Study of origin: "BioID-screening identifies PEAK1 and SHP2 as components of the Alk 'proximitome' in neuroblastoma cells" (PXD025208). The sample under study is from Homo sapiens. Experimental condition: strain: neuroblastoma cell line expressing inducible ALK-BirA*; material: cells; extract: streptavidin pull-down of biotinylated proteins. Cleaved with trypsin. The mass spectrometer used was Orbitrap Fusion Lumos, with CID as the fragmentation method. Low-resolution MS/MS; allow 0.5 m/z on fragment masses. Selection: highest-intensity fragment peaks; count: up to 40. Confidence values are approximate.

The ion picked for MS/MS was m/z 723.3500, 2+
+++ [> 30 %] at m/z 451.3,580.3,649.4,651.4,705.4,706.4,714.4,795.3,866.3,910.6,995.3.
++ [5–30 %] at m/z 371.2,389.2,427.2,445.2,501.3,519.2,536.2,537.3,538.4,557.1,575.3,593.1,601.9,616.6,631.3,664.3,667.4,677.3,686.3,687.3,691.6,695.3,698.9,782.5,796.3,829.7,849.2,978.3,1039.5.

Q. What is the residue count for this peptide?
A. 9 residues in total.

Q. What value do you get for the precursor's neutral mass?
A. Taking the proton mass 1.00728 off the m/z and then multiplying by 2 gives 1444.685 Da.

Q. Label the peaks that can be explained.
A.
m/z 451.3: y1 +K(tmtpro)
m/z 580.3: y2 +E
m/z 651.4: y3 +A
m/z 782.5: y4 +M
m/z 910.6: y5 +Q
m/z 1039.5: y6 +E
m/z 601.9: y7^2 +Y
m/z 536.2: b4
m/z 664.3: b5 +Q
m/z 795.3: b6 +M
m/z 866.3: b7 +A
m/z 995.3: b8 +E
m/z 389.2: b3-H2O
m/z 519.2: b4-NH3
m/z 849.2: b7-NH3
m/z 978.3: b8-NH3
m/z 714.4: parent-H2O^2
m/z 796.3: b6+i

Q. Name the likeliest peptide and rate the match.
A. DQYEQMAEK(tmtpro)
Posterior probability: 0.99